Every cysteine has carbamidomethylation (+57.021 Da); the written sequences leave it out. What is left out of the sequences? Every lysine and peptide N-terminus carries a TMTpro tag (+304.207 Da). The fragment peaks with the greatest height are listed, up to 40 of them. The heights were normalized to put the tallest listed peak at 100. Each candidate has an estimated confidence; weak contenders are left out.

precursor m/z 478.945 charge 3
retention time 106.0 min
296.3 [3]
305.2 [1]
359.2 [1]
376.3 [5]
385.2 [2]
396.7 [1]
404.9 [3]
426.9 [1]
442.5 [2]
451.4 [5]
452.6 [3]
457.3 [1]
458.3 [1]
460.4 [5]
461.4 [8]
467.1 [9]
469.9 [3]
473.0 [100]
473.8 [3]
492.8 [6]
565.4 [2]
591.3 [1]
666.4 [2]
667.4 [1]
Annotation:
451.4 y1
385.2 y4++
666.4 b3
442.5 b5++
404.9 b4-H2O++
473.0 p-H2O+++
667.4 b3 isotope
Best hit: FLTCGTK, 99%
Modifications: only the fixed ones | Elemental formula: C52[13C]14H109N11[15N]4O17S | Calculated monoisotopic mass: 1433.8198 Da | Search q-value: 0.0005 | Protein match: Phosphatidylinositol 4-phosphate 3-kinase C2 domain-containing subunit alpha (PIK3C2A, O00443) | Neutral mass: 1433.813 Da | Order not shown by the fragments: F1-T3, C4-G5

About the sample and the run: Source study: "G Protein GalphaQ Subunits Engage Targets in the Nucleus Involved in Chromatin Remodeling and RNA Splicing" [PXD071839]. Organism: Homo sapiens. Experimental condition: strain: HEK293A; material: cells; extract: streptavidin pulldown of biotinylated proteins; multiplexed conditions: Galphaq(Q209L)-TurboID, Galphaq(wild type)-TurboID, TurboID-CaaX control. The protease here was trypsin. The instrument in this experiment was Orbitrap Fusion; ions were fragmented by CID. The fragment scans are low resolution (about ±0.5 m/z).